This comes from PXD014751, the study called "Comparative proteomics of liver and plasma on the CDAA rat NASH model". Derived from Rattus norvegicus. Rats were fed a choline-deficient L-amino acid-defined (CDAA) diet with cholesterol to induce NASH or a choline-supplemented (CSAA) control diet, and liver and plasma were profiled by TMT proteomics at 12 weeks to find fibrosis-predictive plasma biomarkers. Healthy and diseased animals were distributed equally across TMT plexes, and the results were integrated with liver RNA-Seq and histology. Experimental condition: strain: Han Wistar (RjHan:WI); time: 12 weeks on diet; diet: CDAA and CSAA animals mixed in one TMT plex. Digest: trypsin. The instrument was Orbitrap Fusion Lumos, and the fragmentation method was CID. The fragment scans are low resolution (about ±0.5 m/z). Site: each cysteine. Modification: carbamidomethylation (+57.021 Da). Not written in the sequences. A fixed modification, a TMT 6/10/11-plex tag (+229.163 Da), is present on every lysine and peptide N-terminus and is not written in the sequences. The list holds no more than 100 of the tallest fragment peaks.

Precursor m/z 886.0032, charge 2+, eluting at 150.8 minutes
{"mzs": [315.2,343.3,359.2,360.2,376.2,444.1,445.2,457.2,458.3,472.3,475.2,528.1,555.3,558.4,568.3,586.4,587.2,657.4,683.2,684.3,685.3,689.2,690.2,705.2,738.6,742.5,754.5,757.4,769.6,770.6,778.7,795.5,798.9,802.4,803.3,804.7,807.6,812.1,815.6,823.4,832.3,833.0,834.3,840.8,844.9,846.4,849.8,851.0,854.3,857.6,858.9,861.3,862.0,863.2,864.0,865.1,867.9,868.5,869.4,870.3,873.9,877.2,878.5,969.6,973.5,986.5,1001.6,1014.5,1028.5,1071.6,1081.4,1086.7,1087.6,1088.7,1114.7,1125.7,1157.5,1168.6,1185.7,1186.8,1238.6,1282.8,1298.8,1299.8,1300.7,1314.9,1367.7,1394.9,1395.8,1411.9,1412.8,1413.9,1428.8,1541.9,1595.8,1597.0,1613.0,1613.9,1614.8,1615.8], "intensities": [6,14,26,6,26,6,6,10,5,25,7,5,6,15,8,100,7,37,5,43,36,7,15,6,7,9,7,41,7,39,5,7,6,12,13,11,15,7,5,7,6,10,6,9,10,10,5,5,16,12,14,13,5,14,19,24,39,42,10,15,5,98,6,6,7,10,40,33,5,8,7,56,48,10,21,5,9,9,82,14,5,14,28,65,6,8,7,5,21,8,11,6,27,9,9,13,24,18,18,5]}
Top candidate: INEAIDEGNPLK
Confidence: firm
Formula: C72[13C]8H133N17[15N]2O25
Precursor mass error: -0.6 ppm
Explained intensity: 47%
Bonds covered: 10 of 11
Measured neutral mass: 1769.992 Da
Termini: one end was not made by the enzyme
Order not fixed by the main ion series: N9-P10
Assigned peaks: 376.2 y1; 757.4 y5; 444.1 y6 2+; 1001.6 y7; 1114.7 y8; 1185.7 y9; 1314.9 y10; 1428.8 y11; 343.3 b1; 457.2 b2; 657.4 b4; 770.6 b5; 1014.5 b7; 1071.6 b8; 1282.8 b10; 1395.8 b11; 359.2 y1-NH3; 472.3 y2-NH3; 1411.9 y11-NH3; 568.3 b3-H2O; 315.2 a1; 558.4 a3; 742.5 a5; 1367.7 a11; 586.4 b3 or y3; 868.5 b6-NH3 or y6-H2O; 1168.6 b9-NH3 or y9-NH3; 877.2 parent-H2O 2+; 360.2 y1-NH3 M+1; 1186.8 y9 M+1